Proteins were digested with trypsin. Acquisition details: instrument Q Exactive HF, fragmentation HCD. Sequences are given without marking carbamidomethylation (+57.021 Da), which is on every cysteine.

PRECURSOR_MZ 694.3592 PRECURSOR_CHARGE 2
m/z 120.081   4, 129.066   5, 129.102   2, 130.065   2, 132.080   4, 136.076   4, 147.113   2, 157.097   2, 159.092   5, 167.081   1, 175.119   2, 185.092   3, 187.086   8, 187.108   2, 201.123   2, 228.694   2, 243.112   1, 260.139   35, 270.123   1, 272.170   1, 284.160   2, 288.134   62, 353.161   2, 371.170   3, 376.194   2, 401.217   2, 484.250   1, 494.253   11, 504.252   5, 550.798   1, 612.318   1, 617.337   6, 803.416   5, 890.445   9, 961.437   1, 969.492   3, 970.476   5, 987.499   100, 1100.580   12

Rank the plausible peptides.
TWIPSWIQSNR
Posterior probability: 99%

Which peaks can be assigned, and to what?
157.097 int. PS-CO
159.092 Imm-W
167.081 int. PS-H2O
175.119 y1
185.092 int. PS
260.139 a2
270.123 b2-H2O
288.134 b2
353.161 int. PSW-H2O
371.170 int. PSW
376.194 y3
401.217 b3
494.253 y8++
504.252 y4
550.798 y9++
617.337 y5
803.416 y6
890.445 y7
969.492 y8-H2O
970.476 y8-NH3
987.499 y8
1100.580 y9

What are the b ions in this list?
b2 and b3.

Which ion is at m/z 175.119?
The peak at m/z 175.119 is y1: the last residue (R), charge 1+.

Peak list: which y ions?
y1, y3, y4, y5, y6, y7, y8 and y9.